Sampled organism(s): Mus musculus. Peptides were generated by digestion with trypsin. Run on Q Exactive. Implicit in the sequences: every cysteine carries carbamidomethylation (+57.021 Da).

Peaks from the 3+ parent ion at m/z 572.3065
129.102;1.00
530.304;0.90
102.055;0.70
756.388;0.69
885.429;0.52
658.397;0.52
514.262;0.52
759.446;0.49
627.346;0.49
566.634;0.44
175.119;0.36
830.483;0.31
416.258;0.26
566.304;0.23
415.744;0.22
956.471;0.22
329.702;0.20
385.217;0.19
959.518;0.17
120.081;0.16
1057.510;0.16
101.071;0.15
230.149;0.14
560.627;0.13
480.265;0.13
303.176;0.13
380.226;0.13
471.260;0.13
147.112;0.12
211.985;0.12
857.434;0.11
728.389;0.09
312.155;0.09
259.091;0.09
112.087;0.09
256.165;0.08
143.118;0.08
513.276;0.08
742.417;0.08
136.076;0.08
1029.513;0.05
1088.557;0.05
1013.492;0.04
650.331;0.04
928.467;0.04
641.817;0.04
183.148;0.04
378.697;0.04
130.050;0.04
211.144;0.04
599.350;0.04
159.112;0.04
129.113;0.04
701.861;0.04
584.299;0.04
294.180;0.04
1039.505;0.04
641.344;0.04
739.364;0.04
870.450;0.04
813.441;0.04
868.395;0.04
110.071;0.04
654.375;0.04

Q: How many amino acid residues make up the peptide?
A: It contains 14 residues.

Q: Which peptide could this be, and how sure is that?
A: RLDELEEATKNLQR, secure

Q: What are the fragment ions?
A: {"Imm-Q": 101.07, "Imm-E": 102.06, "Imm-R-NH3": 112.09, "a1": 129.11, "y1": 175.12, "int. TK": 230.15, "int. EE": 259.09, "y2": 303.18, "y5++": 329.70, "b6++": 378.70, "y6++": 380.23, "b3": 385.22, "y7++": 415.74, "y3": 416.26, "y8-H2O++": 471.26, "y8++": 480.27, "y4-NH3": 513.28, "b4": 514.26, "y4": 530.30, "p-H2O+++": 566.30, "p-NH3+++": 566.63, "b10-H2O++": 584.30, "a5": 599.35, "b5": 627.35, "b11-NH3++": 641.82, "b11++": 650.33, "y5": 658.40, "a6": 728.39, "b6-NH3": 739.36, "y6-NH3": 742.42, "b6": 756.39, "y6": 759.45, "y7": 830.48, "a7": 857.43, "b7-NH3": 868.40, "b7": 885.43, "a8": 928.47, "b8": 956.47, "y8": 959.52, "a9": 1029.51, "b9-H2O": 1039.51, "b9": 1057.51, "y9": 1088.56}

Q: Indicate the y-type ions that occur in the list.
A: y1, y2, y3, y4, y5, y6, y7, y8 and y9.